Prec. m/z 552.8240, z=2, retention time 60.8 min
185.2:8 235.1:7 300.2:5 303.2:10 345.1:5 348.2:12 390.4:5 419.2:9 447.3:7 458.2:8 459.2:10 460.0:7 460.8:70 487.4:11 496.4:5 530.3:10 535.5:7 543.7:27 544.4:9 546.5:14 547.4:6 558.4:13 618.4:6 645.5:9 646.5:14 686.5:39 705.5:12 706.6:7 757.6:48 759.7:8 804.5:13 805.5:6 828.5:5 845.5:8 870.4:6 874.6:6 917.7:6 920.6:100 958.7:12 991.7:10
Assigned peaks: 487.4 = y(4), 558.4 = y(5), 686.5 = y(6), 757.6 = y(7), 920.6 = y(8), 460.8 = y(8)^2+, 991.7 = y(9), 496.4 = y(9)^2+, 185.2 = b(2), 348.2 = b(3), 419.2 = b(4), 618.4 = b(6), 845.5 = b(8), 958.7 = b(9), 530.3 = b(5)-NH3, 828.5 = b(8)-NH3, 543.7 = precursor-H2O^2+
Call: IAYAQANLLK (99%)
Mods: none
Elemental formula: C51H85N13O14
Backbone bonds with an ion: 8 of 9
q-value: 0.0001
Protein: Uncharacterized protein YtxK (ytxK, P37876)
Neutral mass: 1103.633 Da
Residues whose order the peaks leave open: N7-L8

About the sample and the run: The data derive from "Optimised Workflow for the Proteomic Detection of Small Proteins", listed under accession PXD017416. Sampled organism(s): Bacillus subtilis subsp. subtilis str. 168. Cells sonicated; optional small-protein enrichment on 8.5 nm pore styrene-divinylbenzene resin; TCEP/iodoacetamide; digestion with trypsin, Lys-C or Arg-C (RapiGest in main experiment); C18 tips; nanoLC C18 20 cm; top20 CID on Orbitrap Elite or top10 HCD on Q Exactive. The sample: strain: 168 trp+; material: cells; extract: trypsin digest; method: LTQ Orbitrap Elite, CID. Digestion: trypsin. MS/MS fragmentation: CID. Expect fragment mass errors of up to 0.5 m/z.